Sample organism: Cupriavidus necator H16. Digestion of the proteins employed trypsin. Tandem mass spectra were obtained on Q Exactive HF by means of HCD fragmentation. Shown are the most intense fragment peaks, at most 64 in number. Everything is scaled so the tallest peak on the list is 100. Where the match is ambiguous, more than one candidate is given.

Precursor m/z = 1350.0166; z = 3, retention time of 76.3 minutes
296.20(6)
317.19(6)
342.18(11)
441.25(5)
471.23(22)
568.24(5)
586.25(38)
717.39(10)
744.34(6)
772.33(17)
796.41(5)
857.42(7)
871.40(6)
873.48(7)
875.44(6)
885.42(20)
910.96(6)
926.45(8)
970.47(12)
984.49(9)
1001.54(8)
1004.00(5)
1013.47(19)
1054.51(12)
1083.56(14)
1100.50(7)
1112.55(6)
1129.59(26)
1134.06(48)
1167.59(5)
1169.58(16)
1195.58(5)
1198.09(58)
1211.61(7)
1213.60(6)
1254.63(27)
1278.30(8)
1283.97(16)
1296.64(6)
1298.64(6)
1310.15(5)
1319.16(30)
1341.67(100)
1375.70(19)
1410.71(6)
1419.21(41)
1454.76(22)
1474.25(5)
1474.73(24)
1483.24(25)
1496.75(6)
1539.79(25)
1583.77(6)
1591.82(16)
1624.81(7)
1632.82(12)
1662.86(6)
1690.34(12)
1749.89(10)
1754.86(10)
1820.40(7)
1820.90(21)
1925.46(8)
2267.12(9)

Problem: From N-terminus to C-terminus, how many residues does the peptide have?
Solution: 38 residues long.

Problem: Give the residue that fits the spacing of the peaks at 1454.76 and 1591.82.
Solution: The spacing comes out at 137.06. That corresponds to histidine (H), residue mass 137.06.

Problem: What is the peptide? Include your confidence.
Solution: VVPLMEDWLQSLEIGAPYWASAHLPDQGAGVGLTEAAR - 0.99

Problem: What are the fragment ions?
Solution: y3 +AAR 317.19, y7 717.39, y9 +GV 873.48, y11 +GA 1001.54, y12 +Q 1129.59, y14 +PD 1341.67, y15 +L 1454.76, y16 +H 1591.82, y16^2 796.41, y17 +A 1662.86, y18 +S 1749.89, y18^2 875.44, y19^2 +A 910.96, y20^2 +W 1004.00, y22 +PY 2267.12, y22^2 1134.06, y23^2 +A 1169.58, y24^2 +G 1198.09, y25^2 +I 1254.63, y26^2 +E 1319.16, y27^2 +L 1375.70, y28^2 +S 1419.21, y29^2 +Q 1483.24, y30^2 +L 1539.79, y31^2 +W 1632.82, y32^2 +D 1690.34, y33^2 +E 1754.86, y36^2 +PLM 1925.46, y36^3 1283.97, b3 +VVP 296.20, b8 970.47, b9 +L 1083.56, b10 +Q 1211.61, b11 +S 1298.64, y26-H2O^2 1310.15, y28-NH3^2 1410.71, y29-H2O^2 1474.25, y29-NH3^2 1474.73, internal PLM 342.18, internal VPLM 441.25, internal PLME 471.23, internal PLMED 586.25, internal PLMEDW 772.33